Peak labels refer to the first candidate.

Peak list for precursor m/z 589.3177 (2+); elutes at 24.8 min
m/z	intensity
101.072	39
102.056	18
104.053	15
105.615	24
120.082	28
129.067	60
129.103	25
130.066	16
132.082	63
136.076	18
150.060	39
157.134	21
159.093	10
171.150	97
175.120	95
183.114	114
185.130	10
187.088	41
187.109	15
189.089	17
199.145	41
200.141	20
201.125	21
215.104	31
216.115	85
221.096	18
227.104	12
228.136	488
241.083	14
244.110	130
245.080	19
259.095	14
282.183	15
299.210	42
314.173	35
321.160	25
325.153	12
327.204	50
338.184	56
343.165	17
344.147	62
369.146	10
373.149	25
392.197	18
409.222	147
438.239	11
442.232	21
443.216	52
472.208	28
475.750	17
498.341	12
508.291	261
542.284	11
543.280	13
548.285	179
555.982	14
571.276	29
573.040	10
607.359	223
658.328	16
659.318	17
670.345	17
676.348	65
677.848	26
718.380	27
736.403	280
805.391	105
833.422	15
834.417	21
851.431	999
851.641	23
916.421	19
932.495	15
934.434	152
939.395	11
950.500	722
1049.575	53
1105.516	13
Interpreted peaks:
y1	175.12
y2	338.18
y3	409.22
y4	508.29
y5	607.36
y6	736.40
y7	851.43
y8	950.50
y8 2+	475.75
y9	1049.58
b2	129.07
b3	228.14
b4	327.20
b5	442.23
b6	571.28
b7	670.35
y2-NH3	321.16
y3-NH3	392.20
y7-H2O	833.42
y8-H2O	932.50
a2	101.07
a3	200.14
a4	299.21
a6	543.28
int. VV-CO	171.15
int. VD-CO	187.11
int. VV	199.15
int. VD	215.10
int. DE	245.08
int. VVD	314.17
int. VDE	344.15
int. VVDE	443.22
E immonium	102.06
Y immonium	136.08
Match: GAVVDEVVAYR
Assignment confidence: 99%
Competing matches: none in contention
PTMs: none | Elemental formula: C52H84N14O17 | Monoisotopic mass: 1176.6139 Da | Matched intensity: 72% | Backbone bonds with an ion: 9 of 10 | Measured neutral mass: 1176.621 Da | Residues the ladder does not order: G1-A2

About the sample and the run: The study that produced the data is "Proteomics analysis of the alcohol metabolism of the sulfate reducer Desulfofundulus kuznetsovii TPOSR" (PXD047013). The biological material was derived from Desulfofundulus sp. TPOSR. Sample conditions: strain: TPOSR (DSM 110707); genome: GCF_011393055.1; material: cells; time: mid-exponential phase. The protease used was trypsin. Instrument: Orbitrap Exploris 480, HCD.